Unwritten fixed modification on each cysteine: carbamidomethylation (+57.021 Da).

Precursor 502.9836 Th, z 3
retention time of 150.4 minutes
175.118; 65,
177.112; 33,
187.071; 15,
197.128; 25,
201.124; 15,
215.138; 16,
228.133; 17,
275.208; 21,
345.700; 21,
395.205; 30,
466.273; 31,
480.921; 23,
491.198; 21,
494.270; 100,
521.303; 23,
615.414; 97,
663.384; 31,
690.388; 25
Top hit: HGTVVLTALGGILKK (probable)
Mods: none
Chemical formula: C69H123N19O18
Error: -0.3 ppm
Share of listed intensity explained: 65%
Species: Equus caballus
Stretches of unproven order: H1-V4, L6-L9, G10-L13
Peak identities: internal LT-H2O (197.128), internal TV (201.124), internal LT (215.138), internal LGG (228.133), y2 (275.208), b7-H2O++ (345.700), b4 (395.205), b10-H2O++ (466.273), b5 (494.270), y6 (615.414), b7-H2O (690.388)

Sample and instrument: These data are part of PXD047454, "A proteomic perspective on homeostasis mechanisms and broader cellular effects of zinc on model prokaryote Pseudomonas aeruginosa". In terms of species, the sample is from Pseudomonas aeruginosa PAO1. The sample: material: cells; medium: M9 minimal medium; time: 16 h (mid-log phase). The protease here was trypsin. Source instrument: Q Exactive.